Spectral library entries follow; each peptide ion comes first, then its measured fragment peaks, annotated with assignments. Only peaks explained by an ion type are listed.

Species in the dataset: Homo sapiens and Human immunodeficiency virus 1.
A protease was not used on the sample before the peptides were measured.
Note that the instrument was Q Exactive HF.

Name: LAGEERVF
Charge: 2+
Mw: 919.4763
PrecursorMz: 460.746
mzs: [72.081, 84.044, 86.097, 102.055, 120.081, 129.066, 157.134, 159.077, 166.086, 185.128, 187.071, 242.150, 421.255, 472.215, 550.298, 679.341, 736.362, 807.398]
intensities: [107, 14, 999, 13, 92, 15, 450, 15, 53, 270, 15, 24, 19, 16, 100, 23, 323, 121]
annotation: ["Imm-V", "Imm-E-H2O", "Imm-L/I", "Imm-E", "Imm-F", "internal AG", "a2", "internal GE-CO", "y1", "b2", "internal GE", "b3", "y3", "internal GEER", "y4", "y5", "y6", "y7"]
Confidence: high, 99%

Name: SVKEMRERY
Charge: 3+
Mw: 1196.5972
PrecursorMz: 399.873
mzs: [84.081, 136.076, 159.113, 187.108, 338.182, 444.245, 754.366, 866.382, 883.408, 994.477, 1011.504, 1110.572]
intensities: [108, 57, 843, 68, 30, 30, 232, 30, 111, 124, 999, 115]
annotation: ["Imm-K-NH3", "Imm-Y", "a2", "b2", "y2", "b4", "y5", "y6-NH3", "y6", "y7-NH3", "y7", "y8"]
Confidence: high, 99%